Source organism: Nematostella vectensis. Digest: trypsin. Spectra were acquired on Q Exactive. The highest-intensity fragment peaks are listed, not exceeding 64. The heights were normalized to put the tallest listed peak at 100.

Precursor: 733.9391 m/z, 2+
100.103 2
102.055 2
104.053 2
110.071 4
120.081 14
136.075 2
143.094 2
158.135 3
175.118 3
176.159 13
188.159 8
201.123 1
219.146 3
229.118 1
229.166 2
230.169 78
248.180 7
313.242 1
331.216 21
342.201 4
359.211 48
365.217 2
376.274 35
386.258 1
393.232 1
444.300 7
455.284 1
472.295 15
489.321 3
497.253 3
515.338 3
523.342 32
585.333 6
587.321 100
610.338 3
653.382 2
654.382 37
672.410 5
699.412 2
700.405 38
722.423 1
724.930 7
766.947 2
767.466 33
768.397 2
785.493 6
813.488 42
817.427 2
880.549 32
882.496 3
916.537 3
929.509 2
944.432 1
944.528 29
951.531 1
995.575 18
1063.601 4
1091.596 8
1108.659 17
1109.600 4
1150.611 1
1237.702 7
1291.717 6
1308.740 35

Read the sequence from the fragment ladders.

The precursor sits at m/z 733.9391 with charge 2+, so the neutral mass is 1465.864 Da.

y series, read from the C-terminus, beginning at water plus a proton (19.018):
y1 376.274: +357.256 = K(+229.16)
y2 523.342: +147.068 = F
y3 654.382: +131.040 = M
y4 767.466: +113.084 = L/I
y5 880.549: +113.083 = L/I
y6 995.575: +115.026 = D
y7 1108.659: +113.084 = L/I
Gap between the last y ion and the whole peptide (MH+): 358.21 = E with the terminal +229.16

Here is the b series, read from the N-terminus and starting from a proton (1.007):
b1 359.211: +358.204 = E with the terminal +229.16
b2 472.295: +113.084 = L/I
b3 587.321: +115.026 = D
b4 700.405: +113.084 = L/I
b5 813.488: +113.083 = L/I
b6 944.528: +131.040 = M
b7 1091.596: +147.068 = F
Delta (MH+ - H2O - last b): 357.26 = K(+229.16)

Matched peptide: [+229.1629]-ELDILMFK[+229.1629]. Calculated mass: 1465.862 Da. The ladders do not distinguish L from I.

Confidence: 0.99
Identified fragments: imm. E 102.055; imm. M 104.053; imm. F 120.081; internal-LD-CO 201.123; internal-LD 229.118; whole tag 230.169; a1 331.216; internal-LDI 342.201; b1 359.211; y1 376.274; a2 444.300; internal-LDIL 455.284; b2 472.295; y2 523.342; b3 587.321; y3 654.382; a4 672.410; b4 700.405; p-H2O++ 724.930; y4 767.466; a5 785.493; b5 813.488; y5 880.549; a6 916.537; b6 944.528; y6 995.575; a7 1063.601; b7 1091.596; y7 1108.659